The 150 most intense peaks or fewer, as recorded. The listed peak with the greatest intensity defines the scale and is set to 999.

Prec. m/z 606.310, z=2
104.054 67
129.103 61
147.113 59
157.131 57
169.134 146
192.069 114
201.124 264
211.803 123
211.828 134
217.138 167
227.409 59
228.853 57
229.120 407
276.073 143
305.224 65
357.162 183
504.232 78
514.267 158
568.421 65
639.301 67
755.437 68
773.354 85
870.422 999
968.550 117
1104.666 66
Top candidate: IDIPMQFYGK
Probability correct: 99%
Mods: none | Calculated mass: 1210.6056 Da | Bond coverage: 5 of 9 | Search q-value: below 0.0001 | Taxon: Bacillus subtilis | Stretches of unproven order: I1-D2, M5-Q6, F7-G9
What each peak is:
  104.054 immonium M
  129.103 y1-H2O
  147.113 y1
  201.124 a2
  229.120 b2
  357.162 int(PMQ)
  504.232 int(PMQF)
  514.267 y4
  773.354 y6
  870.422 y7

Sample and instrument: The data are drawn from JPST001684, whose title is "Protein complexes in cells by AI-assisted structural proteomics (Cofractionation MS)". The analysed material came from Bacillus subtilis subsp. subtilis str. 168. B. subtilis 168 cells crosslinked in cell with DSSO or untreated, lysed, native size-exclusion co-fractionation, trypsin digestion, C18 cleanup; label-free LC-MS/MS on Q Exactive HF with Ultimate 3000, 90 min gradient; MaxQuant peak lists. Conditions of this sample: strain: 168. Digestion protease: trypsin.